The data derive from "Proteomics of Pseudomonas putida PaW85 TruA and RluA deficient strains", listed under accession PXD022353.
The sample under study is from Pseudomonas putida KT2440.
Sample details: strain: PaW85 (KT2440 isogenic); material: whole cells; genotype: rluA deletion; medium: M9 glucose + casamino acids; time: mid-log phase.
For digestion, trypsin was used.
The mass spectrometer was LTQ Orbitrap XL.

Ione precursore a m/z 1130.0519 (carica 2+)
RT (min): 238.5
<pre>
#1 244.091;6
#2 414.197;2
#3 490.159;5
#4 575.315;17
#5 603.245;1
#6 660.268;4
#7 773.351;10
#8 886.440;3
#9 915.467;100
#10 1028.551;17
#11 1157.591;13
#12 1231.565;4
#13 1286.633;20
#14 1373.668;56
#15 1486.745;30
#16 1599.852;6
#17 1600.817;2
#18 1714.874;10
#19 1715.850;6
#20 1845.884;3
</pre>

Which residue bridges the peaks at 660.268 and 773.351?
Observed 113.083, residue mass 113.084, matched to leucine or isoleucine (L/I).

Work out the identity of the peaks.
575.32 -> y5, 915.47 -> y8 +PGW, 1028.55 -> y9 +L, 1157.59 -> y10 +E, 1286.63 -> y11 +E, 1373.67 -> y12 +S, 1486.75 -> y13 +L, 1599.85 -> y14 +L, 1714.87 -> y15 +D, 1845.88 -> y16 +M, 414.20 -> b4, 660.27 -> b6 +MD, 773.35 -> b7 +L, 886.44 -> b8 +L, 1231.57 -> b11 +SEE, 244.09 -> internal-NE, 490.16 -> internal-NEMD

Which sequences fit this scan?
AVNEMDLLSEELPGWGLTER (confidence 99%)